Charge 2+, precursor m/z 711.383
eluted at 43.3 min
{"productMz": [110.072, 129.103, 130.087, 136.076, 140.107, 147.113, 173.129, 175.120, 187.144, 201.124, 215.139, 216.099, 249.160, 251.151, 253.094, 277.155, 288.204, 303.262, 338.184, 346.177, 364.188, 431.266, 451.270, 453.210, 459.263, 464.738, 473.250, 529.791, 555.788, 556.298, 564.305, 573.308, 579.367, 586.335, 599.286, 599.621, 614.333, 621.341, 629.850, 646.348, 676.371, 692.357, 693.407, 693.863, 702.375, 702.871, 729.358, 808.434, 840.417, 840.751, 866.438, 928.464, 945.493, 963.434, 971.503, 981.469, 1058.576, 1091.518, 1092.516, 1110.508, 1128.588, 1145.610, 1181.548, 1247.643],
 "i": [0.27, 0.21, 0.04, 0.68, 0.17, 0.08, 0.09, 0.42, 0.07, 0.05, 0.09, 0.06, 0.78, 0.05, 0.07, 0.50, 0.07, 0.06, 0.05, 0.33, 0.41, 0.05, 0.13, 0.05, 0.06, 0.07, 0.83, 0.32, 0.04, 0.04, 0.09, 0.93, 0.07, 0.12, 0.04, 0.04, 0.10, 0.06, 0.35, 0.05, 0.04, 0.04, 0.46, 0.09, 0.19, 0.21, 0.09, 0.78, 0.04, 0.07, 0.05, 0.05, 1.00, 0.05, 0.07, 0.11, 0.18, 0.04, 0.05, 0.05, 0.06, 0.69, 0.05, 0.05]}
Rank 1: YLSLHDNKYIR (99%)
Theoretical neutral mass: 1420.7463 Da | Bond coverage: 10 of 10 | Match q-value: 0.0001 | From protein: WD repeat-containing protein 82 (WDR82, Q6UXN9) | Taxon: Homo sapiens | Observed mass: 1420.751 Da | Order not shown by the fragments: none
Ions assigned:
110.072  immonium H
136.076  immonium Y
173.129  int(LS-CO)
175.120  y1
201.124  int(LS)
249.160  a2
251.151  int(LH)
253.094  int(HD)
277.155  b2
288.204  y2
338.184  int(SLH)
346.177  b3-H2O
364.188  b3
451.270  y3
453.210  int(SLHD)
459.263  b4-H2O
464.738  y7-NH3^2
473.250  y7^2
529.791  y8^2
564.305  y9-H2O^2
573.308  y9^2
579.367  y4
586.335  a5
614.333  b5
621.341  y10-NH3^2
629.850  y10^2
693.407  y5
702.375  prec-H2O^2
702.871  prec-NH3^2
729.358  b6
808.434  y6
928.464  y7-NH3
945.493  y7
971.503  b8
1058.576  y8
1128.588  y9-NH3
1145.610  y9
1247.643  b10
Probable co-eluting peptide: ELAEDGYSGVEVR, charge 2, m/z 712.34; its peaks: y8 866.438, y9 981.469, y10 1110.508, y11 1181.548

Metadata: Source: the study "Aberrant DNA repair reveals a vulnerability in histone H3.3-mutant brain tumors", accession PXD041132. Species: Homo sapiens. Total extracts run on SDS-PAGE; histone and SNAP-H3.3 bands excised, propionylated, trypsin digested, C8 StageTip cleaned; C18 nanoLC 50-min gradient, Q Exactive HF DDA top10. Sample details: strain: U2OS; material: cells (histone gel bands from total extract). Cleaved with trypsin. The fragmentation method was HCD, and the measurements were made on Q Exactive HF.